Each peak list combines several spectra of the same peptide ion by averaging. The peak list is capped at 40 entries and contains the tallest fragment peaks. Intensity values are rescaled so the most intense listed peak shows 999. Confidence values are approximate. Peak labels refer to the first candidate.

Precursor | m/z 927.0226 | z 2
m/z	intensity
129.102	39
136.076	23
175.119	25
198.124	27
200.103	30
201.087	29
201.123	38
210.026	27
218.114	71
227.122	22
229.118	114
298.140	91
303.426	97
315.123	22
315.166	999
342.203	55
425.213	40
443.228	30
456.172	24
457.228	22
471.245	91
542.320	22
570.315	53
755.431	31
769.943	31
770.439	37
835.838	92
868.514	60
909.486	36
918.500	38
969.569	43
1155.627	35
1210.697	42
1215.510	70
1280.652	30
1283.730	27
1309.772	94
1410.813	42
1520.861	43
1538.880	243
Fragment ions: y2-H2O (200.103) | y2-NH3 (201.087) | a2 (201.123) | y2 (218.114) | b2 (229.118) | y3-NH3 (298.140) | y3 (315.166) | b3 (342.203) | y4-H2O (425.213) | y4 (443.228) | b4 (471.245) | a5 (542.320) | b5 (570.315) | b7 (755.431) | b14 2+ (769.943) | b14 2+ 13C (770.439) | b8 (868.514) | y11 (1155.627) | b11 (1210.697) | y12 (1283.730) | b12 (1309.772) | b13 (1410.813) | b14-H2O (1520.861) | b14 (1538.880)
Best match: VEIEVKGIKDVVTQPQA (confidence 0.99)
Chemical formula: C82H141N21O27
Theoretical neutral mass: 1852.0306 Da
Bond coverage: 12 of 16
Organism: Escherichia coli

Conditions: The biological material was derived from Escherichia coli. Tandem mass spectra were obtained by HCD.